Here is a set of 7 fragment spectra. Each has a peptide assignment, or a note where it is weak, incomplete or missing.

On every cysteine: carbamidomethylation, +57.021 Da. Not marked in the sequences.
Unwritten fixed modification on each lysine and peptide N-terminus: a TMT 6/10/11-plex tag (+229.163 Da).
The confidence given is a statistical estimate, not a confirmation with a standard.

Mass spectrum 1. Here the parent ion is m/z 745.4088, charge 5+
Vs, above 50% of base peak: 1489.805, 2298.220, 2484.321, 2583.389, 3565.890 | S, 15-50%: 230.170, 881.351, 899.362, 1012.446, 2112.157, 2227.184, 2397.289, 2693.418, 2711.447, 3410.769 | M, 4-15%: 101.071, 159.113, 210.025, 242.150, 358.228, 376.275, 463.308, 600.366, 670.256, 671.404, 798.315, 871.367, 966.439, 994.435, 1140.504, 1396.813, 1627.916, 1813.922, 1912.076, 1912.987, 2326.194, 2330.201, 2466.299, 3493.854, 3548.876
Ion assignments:
y1: 376.275
y7: 1396.813
Imm-Q: 101.071
whole tag: 230.170
Proposed sequence: CLSAAEEKYSQKEDKYEEEIK (0.60)
Neutral mass: 3722.008 Da

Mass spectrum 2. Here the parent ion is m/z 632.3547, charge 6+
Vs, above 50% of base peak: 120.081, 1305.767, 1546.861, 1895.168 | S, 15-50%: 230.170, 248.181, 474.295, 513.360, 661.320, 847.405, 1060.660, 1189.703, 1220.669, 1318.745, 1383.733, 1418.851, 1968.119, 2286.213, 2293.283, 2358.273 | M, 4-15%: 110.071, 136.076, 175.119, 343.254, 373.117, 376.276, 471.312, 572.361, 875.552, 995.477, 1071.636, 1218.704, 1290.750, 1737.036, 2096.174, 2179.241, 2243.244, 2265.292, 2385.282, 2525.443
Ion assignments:
y1: 376.276
y5: 875.552
y8: 1220.669
y9: 1383.733
y12: 1968.119
y13: 2096.174
y14: 2243.244
y15: 2358.273
b1: 343.254
b2: 471.312
b3: 572.361
b5: 1060.660
b6: 1189.703
b7: 1318.745
b9: 1546.861
b12: 2179.241
b13: 2293.283
a7: 1290.750
a13: 2265.292
Imm-F: 120.081
Imm-Y: 136.076
whole tag: 230.170
Proposed sequence: LQTMKEELDFQKNIYSEELRETK (0.99)
Bond coverage: 16 of 22
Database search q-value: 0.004
Neutral mass: 3788.085 Da

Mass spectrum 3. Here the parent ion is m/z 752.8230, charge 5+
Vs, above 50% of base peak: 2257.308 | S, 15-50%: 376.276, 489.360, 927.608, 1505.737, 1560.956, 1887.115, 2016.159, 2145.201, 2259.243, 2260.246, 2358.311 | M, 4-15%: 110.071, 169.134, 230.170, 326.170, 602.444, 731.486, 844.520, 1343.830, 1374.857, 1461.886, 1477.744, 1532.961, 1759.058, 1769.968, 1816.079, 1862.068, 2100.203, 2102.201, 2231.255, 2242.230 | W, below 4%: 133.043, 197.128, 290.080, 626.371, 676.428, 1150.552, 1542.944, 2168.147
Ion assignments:
y1: 376.276
y2: 489.360
y3: 602.444
y4: 731.486
y6: 927.608
b6: 1374.857
b7: 1461.886
b8: 1560.956
b10: 1759.058
b11: 1816.079
b12: 1887.115
b13: 2016.159
b14: 2145.201
b15: 2259.243
b16: 2358.311
b8-18: 1542.944
b15-17: 2242.230
a8: 1532.961
a15: 2231.255
internal VP-28: 169.134
internal VP: 197.128
internal CE: 290.080
internal PVE: 326.170
Imm-C(cam): 133.043
whole tag: 230.170
Proposed sequence: KSVKEDSVPTGAEENVVCESPVEIIK (0.99)
Bond coverage: 15 of 25
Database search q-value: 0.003
Neutral mass: 3759.079 Da

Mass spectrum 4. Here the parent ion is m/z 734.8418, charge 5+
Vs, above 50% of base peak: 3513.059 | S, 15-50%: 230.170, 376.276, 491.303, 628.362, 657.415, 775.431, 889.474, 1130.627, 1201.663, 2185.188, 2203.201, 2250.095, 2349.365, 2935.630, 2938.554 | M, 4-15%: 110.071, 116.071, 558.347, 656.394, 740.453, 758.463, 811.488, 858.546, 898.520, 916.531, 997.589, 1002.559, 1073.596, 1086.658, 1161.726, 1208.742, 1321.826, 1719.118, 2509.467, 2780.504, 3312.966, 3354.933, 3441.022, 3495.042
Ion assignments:
y1: 376.276
y6: 1161.726
y15: 2349.365
b6: 1208.742
b7: 1321.826
b16: 2509.467
Imm-H: 110.071
whole tag: 230.170
Proposed sequence: ELLHKELPSFVGEKVDEEGLKK (0.60)
Neutral mass: 3669.173 Da

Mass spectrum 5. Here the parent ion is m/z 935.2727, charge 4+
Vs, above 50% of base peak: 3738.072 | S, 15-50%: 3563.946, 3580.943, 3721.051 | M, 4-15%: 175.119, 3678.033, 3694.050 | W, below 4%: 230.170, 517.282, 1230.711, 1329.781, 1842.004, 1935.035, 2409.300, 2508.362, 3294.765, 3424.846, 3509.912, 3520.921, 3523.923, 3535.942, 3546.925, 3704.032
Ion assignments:
y1: 175.119
y19: 2409.300
y20: 2508.362
b3: 517.282
b7: 1230.711
b8: 1329.781
b14: 1935.035
b24: 3294.765
b26: 3563.946
b26-17: 3546.925
a26: 3535.942
precursor: 3738.072
whole tag: 230.170
Proposed sequence: SAELNKEVSTNTAMIQTSKTEITELRR (0.60)
Neutral mass: 3737.062 Da

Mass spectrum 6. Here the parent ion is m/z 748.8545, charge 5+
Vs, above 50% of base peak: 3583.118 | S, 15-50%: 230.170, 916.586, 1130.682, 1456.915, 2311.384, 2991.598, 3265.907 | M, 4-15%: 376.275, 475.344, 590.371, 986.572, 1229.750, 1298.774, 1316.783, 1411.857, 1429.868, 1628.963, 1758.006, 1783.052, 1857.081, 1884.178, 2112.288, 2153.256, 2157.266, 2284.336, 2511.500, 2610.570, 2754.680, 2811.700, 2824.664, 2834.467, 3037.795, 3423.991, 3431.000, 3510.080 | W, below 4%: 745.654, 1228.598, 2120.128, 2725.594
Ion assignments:
y1: 376.275
y2: 475.344
y3: 590.371
y7: 986.572
y9: 1456.915
y11: 1628.963
y12: 1758.006
y13: 1857.081
y15: 2311.384
y17: 2511.500
y18: 2610.570
y19: 2725.594
y20: 2824.664
b4: 916.586
b6: 1130.682
b7: 1229.750
b8: 1316.783
b9: 1429.868
b11: 1884.178
b13: 2112.288
b15: 2284.336
b17: 2754.680
b18: 2811.700
b20: 3037.795
b22: 3265.907
b8-18: 1298.774
b9-18: 1411.857
whole tag: 230.170
Proposed sequence: LKTDVDVSLPKVEGDLKGPEIDVK (0.98)
Bond coverage: 16 of 23
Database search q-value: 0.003
Neutral mass: 3739.236 Da

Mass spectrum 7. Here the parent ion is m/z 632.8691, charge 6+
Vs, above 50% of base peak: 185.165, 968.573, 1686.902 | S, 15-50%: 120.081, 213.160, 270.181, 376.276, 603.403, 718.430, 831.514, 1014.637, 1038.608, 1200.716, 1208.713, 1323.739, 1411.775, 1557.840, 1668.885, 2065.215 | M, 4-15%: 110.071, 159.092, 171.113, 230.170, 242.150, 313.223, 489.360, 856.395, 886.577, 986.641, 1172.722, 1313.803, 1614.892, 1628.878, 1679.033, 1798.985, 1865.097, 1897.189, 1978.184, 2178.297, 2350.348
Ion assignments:
y1: 376.276
y9: 1679.033
y11: 1865.097
y12: 1978.184
y13: 2065.215
y14: 2178.297
y16: 2350.348
b4: 886.577
b6: 1014.637
b7: 1200.716
b8: 1313.803
b11: 1614.892
y9-17^2: 831.514
a6: 986.641
a7: 1172.722
Imm-W: 159.092
whole tag: 230.170
Proposed sequence: AKLDGAWLEGDLSLADKDVTAKDSK (0.90)
Bond coverage: 11 of 24
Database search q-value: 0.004
Neutral mass: 3791.171 Da

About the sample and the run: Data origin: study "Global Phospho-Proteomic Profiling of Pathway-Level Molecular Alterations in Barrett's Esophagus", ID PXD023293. The sample was prepared from Homo sapiens. Digested with trypsin. Note that the instrument was Q Exactive HF-X. The peak lists were processed by MaxQuant, which moves fragments of known charge to their 1+ m/z.